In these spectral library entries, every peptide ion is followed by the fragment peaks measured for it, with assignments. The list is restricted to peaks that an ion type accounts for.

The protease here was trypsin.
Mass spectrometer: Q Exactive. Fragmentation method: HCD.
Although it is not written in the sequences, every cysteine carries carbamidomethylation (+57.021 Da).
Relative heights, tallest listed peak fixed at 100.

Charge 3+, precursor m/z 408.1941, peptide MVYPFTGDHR
104.053 40 imm M
110.072 92 imm H
120.081 57 imm F
136.076 100 imm Y
175.119 33 y1
203.122 76 a2
217.134 29 internal PF-CO
231.117 19 b2
235.144 52 internal VY-CO
245.128 17 internal PF
263.139 17 internal VY
312.178 79 y2
406.198 12 y7-H2O++
415.202 34 y7++
484.225 15 y4
585.275 40 y5
732.343 32 y6
829.394 23 y7
Estimated confidence: almost certain

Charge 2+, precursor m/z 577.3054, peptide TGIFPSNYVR
120.081 22 imm F
131.082 2 a2
136.076 3 imm Y
159.077 11 b2
175.119 7 y1
233.165 5 internal IF-CO
244.166 4 a3
261.159 2 internal IF
272.161 29 b3
318.181 4 internal GIF
368.194 18 y6++
420.221 5 y3-NH3
441.729 9 y7++
551.295 3 y4
638.328 13 y5
718.357 4 y6-NH3
735.379 100 y6
865.423 2 y7-NH3
882.448 42 y7
995.531 3 y8
Estimated confidence: almost certain

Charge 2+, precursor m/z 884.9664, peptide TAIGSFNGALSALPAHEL
110.072 19 imm H
120.081 30 imm F
145.097 12 a2
173.092 28 b2
185.128 12 internal AI
211.144 12 internal LP
282.182 18 internal ALP
398.204 25 y3
435.199 13 internal PAHE
566.294 100 y5
679.380 20 y6
837.447 26 y8
950.539 21 y9
1078.587 24 y11
1192.634 19 y12
1483.758 25 y15
Estimated confidence: almost certain